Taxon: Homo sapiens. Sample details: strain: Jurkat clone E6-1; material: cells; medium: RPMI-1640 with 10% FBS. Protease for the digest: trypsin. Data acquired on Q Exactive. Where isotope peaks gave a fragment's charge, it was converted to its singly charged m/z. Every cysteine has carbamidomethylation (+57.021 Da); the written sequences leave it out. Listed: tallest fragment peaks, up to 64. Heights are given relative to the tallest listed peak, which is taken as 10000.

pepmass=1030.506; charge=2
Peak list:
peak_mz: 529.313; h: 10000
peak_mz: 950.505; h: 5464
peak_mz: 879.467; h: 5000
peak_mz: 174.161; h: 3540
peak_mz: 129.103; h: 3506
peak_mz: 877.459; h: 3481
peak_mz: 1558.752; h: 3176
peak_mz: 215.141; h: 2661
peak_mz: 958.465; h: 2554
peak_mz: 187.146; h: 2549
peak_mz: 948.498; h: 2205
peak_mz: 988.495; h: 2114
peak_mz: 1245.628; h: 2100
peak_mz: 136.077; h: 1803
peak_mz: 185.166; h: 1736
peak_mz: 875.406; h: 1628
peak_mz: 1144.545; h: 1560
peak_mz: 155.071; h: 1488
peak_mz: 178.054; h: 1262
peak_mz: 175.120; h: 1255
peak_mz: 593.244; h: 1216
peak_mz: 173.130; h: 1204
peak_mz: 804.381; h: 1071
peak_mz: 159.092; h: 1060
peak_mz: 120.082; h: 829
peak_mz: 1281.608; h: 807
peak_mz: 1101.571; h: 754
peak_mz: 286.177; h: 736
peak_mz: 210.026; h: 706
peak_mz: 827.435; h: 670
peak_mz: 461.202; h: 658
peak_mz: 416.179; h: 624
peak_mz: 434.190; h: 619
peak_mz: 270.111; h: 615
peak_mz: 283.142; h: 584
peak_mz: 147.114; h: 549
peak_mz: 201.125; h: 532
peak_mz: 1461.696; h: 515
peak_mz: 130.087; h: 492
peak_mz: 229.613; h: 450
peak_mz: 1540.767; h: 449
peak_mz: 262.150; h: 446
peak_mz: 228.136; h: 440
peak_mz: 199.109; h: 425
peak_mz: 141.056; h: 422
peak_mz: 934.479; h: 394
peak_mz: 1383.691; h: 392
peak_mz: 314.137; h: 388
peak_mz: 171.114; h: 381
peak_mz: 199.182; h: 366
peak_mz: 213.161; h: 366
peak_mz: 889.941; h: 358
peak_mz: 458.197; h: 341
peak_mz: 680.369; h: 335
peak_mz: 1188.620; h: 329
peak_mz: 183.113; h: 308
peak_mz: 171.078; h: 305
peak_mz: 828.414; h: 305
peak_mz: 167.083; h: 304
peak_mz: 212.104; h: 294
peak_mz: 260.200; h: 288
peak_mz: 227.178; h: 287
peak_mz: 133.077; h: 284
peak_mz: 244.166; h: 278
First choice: TLATDPTDGSILACDPGLSR, 0.99
Modified residues: only the fixed ones | Formula: C85H142N24O33S | Backbone bonds with an ion: 13 of 19 | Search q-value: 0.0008 | Source protein: Integrin alpha-L (ITGAL, P20701) | Species: Homo sapiens | Precursor neutral mass: 2058.997 Da | Residues whose order the peaks leave open: T1-L2, T4-D5, T7-D8, C14-D15, P16-L18
Annotation:
y1: 175.120
y2: 262.150
y5: 529.313
y7: 804.381
y8: 875.406
y9: 988.495
y10: 1101.571
y11: 1188.620
y12: 1245.628
y14: 1461.696
y15: 1558.752
b2: 215.141
b3: 286.177
y15-18: 1540.767
a2: 187.146
internal-DPG: 270.111
internal-TDP: 314.137